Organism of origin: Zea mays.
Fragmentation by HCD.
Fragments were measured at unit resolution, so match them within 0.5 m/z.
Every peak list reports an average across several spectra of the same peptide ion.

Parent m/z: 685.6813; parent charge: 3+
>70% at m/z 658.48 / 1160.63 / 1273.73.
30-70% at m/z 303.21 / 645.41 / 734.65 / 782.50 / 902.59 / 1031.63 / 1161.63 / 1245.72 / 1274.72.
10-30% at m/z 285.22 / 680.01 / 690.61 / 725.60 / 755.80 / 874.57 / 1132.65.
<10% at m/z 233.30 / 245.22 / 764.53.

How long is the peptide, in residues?
Residues: 18.

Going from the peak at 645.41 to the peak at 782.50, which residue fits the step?
The spacing comes out at 137.09. That corresponds to histidine (H), residue mass 137.06.

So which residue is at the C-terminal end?
H = histidine.

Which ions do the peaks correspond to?
303.21 = y2+, 645.41 = y6+, 782.50 = y7+, 658.48 = b6+, 902.59 = b8+, 1031.63 = b9+, 1160.63 = b10+, 1273.73 = b11+, 734.65 = b13++, 285.22 = y2-H2O+, 764.53 = y7-H2O+, 690.61 = y12-H2O++, 725.60 = b13-H2O++, 874.57 = a8+, 1132.65 = a10+, 680.01 = precursor-H2O+++, 1161.63 = b10+ isotope, 1274.72 = b11+ isotope

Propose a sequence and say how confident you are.
RDVVTSPFEELHGATLFH, secure, 99%

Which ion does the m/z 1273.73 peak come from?
What appears at m/z 1273.73 is b11+, namely the first 11 residues (RDVVTSPFEEL), charge 1+.

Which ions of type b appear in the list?
b6, b8, b9, b10, b11 and b13.

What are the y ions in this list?
y2, y6 and y7.